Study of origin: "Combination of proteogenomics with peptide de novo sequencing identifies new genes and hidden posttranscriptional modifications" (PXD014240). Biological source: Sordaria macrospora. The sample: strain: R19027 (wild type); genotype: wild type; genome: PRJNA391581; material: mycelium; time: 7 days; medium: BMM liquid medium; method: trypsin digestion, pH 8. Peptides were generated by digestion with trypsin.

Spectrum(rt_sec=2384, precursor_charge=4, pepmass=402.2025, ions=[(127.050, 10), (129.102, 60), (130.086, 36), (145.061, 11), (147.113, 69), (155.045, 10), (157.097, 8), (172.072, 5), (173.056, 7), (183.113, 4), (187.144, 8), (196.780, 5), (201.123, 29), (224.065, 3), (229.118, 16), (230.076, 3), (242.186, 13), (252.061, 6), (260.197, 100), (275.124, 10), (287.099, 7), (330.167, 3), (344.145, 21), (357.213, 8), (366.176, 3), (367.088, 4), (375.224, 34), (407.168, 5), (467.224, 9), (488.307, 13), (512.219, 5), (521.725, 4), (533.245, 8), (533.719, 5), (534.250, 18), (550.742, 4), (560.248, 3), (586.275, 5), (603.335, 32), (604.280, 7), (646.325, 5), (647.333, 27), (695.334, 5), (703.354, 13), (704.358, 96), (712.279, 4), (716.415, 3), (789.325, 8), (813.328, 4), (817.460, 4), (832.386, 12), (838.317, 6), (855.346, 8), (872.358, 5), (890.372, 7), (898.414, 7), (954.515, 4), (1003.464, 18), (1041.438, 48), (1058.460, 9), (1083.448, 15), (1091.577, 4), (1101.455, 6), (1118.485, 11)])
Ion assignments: y1 (147.113) | y2 (260.197) | y3 (375.224) | y4 (488.307) | y5 (603.335) | y6 (716.415) | y7 (817.460) | y8 (954.515) | y9 (1091.577) | b2 (173.056) | b3 (287.099) | b7 (789.325) | b8 (890.372) | b9 (1003.464) | b10 (1118.485) | y1-H2O (129.102) | y1-NH3 (130.086) | y2-H2O (242.186) | y3-H2O (357.213) | b2-H2O (155.045) | b8-H2O (872.358) | b10-NH3 (1101.455) | b10-H2O++ (550.742) | a2 (145.061) | internal-GN (172.072) | internal-DL-CO (201.123) | internal-DL (229.118) | internal-ND (230.076) | internal-HH (275.124) | internal-TID (330.167) | internal-DLD (344.145) | internal-DLH (366.176) | internal-HTID (467.224)
Candidate: DGNDLHHTIDLDLK, secure
Mods: none
Molecular formula: C68H108N20O25
Monoisotopic mass: 1604.7794 Da
Precursor mass error: +0.9 ppm
Share of listed intensity explained: 61%
From protein: J domain-containing protein (SMACR_02583, A0A8S8ZZF1)
Taxon: Sordaria macrospora
Order not fixed by the main ion series: D1-G2, D4-L5